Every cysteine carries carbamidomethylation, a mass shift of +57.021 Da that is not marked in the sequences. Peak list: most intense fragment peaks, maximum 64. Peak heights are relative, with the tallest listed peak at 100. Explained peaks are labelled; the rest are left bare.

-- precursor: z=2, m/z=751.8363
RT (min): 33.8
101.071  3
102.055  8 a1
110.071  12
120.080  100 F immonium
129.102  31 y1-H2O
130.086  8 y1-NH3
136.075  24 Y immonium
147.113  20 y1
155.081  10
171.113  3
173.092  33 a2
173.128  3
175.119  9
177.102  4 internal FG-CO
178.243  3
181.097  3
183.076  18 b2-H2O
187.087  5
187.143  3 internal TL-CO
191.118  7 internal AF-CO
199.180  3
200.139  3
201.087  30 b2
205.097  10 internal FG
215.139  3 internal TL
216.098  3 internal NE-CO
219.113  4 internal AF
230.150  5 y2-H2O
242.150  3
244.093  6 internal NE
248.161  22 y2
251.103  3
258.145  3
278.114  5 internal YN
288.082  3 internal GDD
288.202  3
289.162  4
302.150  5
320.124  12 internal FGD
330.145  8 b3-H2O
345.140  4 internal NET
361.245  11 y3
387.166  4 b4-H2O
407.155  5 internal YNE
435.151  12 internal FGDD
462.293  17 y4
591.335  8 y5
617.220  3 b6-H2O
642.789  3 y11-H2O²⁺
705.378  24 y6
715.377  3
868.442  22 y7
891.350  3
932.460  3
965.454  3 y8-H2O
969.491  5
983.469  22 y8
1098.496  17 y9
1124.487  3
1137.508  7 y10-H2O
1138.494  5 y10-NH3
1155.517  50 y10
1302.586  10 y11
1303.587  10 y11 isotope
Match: EAFGDDYNETLTK (very strong)
PTMs: none
Elemental formula: C65H95N15O26
Theoretical neutral mass: 1501.6573 Da
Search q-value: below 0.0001
Observed mass: 1501.658 Da

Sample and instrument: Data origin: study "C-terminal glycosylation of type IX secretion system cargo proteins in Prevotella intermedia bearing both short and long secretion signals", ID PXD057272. The material is from Prevotella intermedia ATCC 25611 = DSM 20706. Anaerobic culture 24 h; membrane, vesicle and culture fluid fractions; partial TFMS deglycosylation; SDS-PAGE into 12 gel segments, in-gel trypsin digestion; nanoLC-MS/MS on Orbitrap Fusion Lumos with FAIMS (-25/-45 V), HCD and targeted CID. Digestion protease: trypsin. Measured on Orbitrap Fusion Lumos.